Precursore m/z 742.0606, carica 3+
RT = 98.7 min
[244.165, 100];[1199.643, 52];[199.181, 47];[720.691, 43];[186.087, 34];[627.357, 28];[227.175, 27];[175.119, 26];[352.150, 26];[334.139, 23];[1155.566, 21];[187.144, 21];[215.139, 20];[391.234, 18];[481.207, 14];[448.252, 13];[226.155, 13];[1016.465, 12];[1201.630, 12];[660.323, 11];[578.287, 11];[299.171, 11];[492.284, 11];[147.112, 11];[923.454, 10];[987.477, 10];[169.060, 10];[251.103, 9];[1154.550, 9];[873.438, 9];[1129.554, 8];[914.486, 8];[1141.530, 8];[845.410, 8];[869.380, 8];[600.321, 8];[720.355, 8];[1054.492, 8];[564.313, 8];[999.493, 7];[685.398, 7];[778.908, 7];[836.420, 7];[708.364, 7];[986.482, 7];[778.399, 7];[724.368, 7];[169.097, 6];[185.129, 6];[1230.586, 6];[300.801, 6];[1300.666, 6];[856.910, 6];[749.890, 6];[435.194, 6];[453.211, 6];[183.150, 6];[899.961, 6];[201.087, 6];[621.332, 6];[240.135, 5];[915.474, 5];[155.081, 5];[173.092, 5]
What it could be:
#1 IIAEGANGPTTPEAD[-18.0106]KIFLER - 0.30
#2 IIAEGANGPTTPE[-18.0106]ADKIFLER - 0.05
#3 none of these - 0.65
Same sequence; the site is what is uncertain.
Measured neutral mass: 2223.160 Da
Marked peaks for the leading candidate:
- 175.119: y1
- 199.181: a2
- 227.175: b2
- 564.313: y4
- 600.321: y10++
- 708.364: b8-H2O
- 749.890: y13++
- 778.399: y14++
- 999.493: y19++
- 1199.643: y10
- 1300.666: y11

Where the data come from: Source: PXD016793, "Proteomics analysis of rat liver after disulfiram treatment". Biological source: Rattus norvegicus. Recorded for this sample: strain: Sprague-Dawley; material: liver; treatment: none (standard diet alone); dose: 0 mg/kg body weight; medium: standard diet; time: 12 weeks. Cleaved with trypsin. Instrument: Q Exactive (fragmentation by HCD).